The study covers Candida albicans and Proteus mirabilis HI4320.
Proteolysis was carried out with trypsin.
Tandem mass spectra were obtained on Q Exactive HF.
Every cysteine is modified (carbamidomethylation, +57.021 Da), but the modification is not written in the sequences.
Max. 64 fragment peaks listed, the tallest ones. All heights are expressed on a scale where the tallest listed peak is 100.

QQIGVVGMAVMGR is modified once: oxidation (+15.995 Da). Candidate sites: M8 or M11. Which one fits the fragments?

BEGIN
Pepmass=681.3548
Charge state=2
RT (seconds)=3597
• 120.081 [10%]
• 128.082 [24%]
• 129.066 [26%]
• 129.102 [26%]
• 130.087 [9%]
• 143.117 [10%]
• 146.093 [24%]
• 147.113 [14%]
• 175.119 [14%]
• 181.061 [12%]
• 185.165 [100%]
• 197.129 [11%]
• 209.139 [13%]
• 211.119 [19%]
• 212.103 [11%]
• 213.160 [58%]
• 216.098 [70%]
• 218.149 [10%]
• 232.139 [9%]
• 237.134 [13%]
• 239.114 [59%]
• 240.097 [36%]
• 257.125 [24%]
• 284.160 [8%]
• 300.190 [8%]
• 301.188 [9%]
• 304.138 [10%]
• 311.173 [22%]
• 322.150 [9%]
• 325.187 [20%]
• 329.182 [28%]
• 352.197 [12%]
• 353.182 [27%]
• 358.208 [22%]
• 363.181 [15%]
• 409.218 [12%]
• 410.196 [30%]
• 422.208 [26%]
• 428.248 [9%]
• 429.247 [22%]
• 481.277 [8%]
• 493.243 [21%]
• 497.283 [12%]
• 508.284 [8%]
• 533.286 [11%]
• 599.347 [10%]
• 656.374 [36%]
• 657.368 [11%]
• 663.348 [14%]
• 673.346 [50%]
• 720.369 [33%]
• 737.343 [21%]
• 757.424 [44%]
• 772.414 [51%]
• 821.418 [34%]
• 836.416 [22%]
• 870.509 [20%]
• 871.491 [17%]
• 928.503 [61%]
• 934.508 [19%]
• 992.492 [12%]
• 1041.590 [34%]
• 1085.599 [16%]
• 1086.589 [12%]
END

y3 at 363.181 and y5 at 533.286 will fit M8 but will not fit M11. Localized to M8: QQIGVVGM[Oxidation]AVMGR.

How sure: 99%
Identified fragments:
y1	175.119
y2	232.139
b2-H2O	239.114
b2-NH3	240.097
b2	257.125
b3-H2O	352.197
b3-NH3	353.182
y3	363.181
b4-H2O	409.218
b5-H2O	508.284
y5	533.286
y7-CH4SO	673.346
y7	737.343
y8-CH4SO	772.414
y8	836.416
y10-CH4SO	928.503
y10	992.492
y11-CH4SO	1041.590
Probable second peptide in the scan: VISQLTGGLAGM[Oxidation]AK (2+, m/z 681.38): y1 147.113, b2 213.160, y2 218.149, b3 300.190, y4 422.208, b4 428.248, y5 493.243, y7 663.348, y8 720.369, y9 821.418, y10 934.508